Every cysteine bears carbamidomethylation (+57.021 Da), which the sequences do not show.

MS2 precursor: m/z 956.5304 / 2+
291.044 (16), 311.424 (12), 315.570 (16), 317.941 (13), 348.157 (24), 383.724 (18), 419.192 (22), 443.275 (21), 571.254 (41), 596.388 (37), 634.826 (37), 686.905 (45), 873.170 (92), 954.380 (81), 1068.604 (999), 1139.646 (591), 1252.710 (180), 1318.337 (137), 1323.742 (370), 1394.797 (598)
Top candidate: FEAAVAALAPDLTSIAPVR
Confidence in the match: 0.90
Modifications: none; Chemical formula: C87H142N22O26; Monoisotopic mass: 1911.0466 Da; Matched intensity: 83%; Cleavages seen: 7 of 18; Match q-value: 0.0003; Source protein: Argininosuccinate synthase (argG, A0AAI8ZJ67); Location: 128-146; Species: Clavibacter nebraskensis; Neutral mass: 1911.046 Da
Interpreted peaks: 348.16 = b3 | 419.19 = b4 | 1068.60 = y10 | 1139.65 = y11 | 1252.71 = y12 | 1323.74 = y13 | 1394.80 = y14

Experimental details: The sample was prepared from Clavibacter nebraskensis NCPPB 2581. Experimental condition: material: bacterial secretome; strain: DOAB232 (weakly aggressive); medium: tomato xylem sap (non-host). The proteins underwent trypsin digestion. The instrument was Q Exactive.